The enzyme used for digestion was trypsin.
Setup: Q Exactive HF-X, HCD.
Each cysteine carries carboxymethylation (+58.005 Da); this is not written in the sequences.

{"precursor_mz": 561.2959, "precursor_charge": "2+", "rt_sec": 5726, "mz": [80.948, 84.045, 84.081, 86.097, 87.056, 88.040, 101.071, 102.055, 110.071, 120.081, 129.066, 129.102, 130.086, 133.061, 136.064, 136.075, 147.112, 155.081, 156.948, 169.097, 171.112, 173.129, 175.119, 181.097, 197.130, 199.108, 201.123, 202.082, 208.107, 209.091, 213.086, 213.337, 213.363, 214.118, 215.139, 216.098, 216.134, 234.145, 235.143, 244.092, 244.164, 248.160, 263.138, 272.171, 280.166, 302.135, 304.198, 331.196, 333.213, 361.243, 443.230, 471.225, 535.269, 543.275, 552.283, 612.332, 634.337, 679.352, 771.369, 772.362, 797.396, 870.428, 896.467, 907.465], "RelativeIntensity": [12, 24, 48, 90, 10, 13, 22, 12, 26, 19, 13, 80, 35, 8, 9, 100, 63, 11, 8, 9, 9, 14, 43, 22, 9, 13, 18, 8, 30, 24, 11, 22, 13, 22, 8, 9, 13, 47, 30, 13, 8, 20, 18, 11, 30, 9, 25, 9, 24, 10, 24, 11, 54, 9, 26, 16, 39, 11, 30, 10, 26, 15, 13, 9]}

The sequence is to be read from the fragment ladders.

Precursor neutral mass is 1120.577 Da (m/z 561.2959, charge state 2+).

Take water plus a proton (19.018) as the start and read the y series from the C-terminus:
y1 147.112: +128.094 = K
y2 234.145: +87.033 = S
y3 333.213: +99.068 = V
y5 535.269: +202.056 = a mass that would fit D + S
y6 634.337: +99.068 = V
y7 797.396: +163.059 = Y
y8 896.467: +99.071 = V
Final y -> MH+: 225.12 = a mass that would fit P + Q

So far the sequence reads [gap 225.12]VYV[gap 202.056]VSK, with masses in place of the unread parts.

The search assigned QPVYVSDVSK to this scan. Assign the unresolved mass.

Gap 225.12 -> QP (225.111)
Gap 202.056 -> SD (202.059)
The whole peptide comes to 1120.576 Da, against 1120.577 measured.

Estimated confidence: 99%
Peak labels:
- 136.075: immonium Y
- 129.102: y1-H2O
- 147.112: y1
- 535.269: y5
- 84.081: immonium K-NH3
- 234.145: y2
- 634.337: y6
- 130.086: y1-NH3
- 235.143: internal VY-CO
- 208.107: b2-H2O
- 771.369: b7-H2O
- 552.283: precursor-H2O(2+)
- 797.396: y7
- 209.091: b2-NH3
- 84.045: immonium Q-NH3
- 333.213: y3
- 101.071: a1
- 263.138: internal VY
- 870.428: b8-H2O
- 216.134: y2-H2O
- 896.467: y8
- 88.040: immonium D
- 471.225: b4-NH3
- 772.362: b7-NH3
- 302.135: internal VSD